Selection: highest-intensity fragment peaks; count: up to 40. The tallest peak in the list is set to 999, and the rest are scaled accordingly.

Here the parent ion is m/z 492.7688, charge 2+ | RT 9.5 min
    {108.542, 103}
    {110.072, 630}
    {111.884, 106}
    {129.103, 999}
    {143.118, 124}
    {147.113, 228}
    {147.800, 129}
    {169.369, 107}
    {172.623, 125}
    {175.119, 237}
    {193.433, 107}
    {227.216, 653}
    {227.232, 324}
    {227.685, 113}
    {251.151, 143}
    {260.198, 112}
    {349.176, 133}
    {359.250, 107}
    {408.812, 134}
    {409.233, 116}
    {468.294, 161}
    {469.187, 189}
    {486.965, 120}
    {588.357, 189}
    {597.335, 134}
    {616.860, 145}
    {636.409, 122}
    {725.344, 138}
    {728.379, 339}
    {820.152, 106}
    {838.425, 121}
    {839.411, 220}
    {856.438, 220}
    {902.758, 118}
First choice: KQMEAHLK
Est. probability: 99%
Modified residues: none
Elemental formula: C42H73N13O12S
Theoretical neutral mass: 983.5222 Da
Precursor error: +0.8 ppm
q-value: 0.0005
Protein match: Inactive all-trans-retinol 13,14-reductase (retsatl, B0S6C5)
Position in protein: 170-177
Species: Danio rerio
Order not fixed by the main ion series: A5-H6
Identified fragments: y1 at 147.113, y2 at 260.198, y4 at 468.294, y5 at 597.335, y6 at 728.379, y7 at 856.438, b6 at 725.344, b7 at 838.425, y1-H2O at 129.103, y7-NH3 at 839.411, int. MEAH at 469.187, imm H at 110.072

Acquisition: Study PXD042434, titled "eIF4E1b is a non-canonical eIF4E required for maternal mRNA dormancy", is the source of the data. The sample is from Danio rerio. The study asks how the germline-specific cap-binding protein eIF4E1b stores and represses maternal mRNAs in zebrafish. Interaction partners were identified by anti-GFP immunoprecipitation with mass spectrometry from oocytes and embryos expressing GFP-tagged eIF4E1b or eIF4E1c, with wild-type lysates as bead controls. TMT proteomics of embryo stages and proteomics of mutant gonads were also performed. The protease here was trypsin. The method of fragmentation was HCD.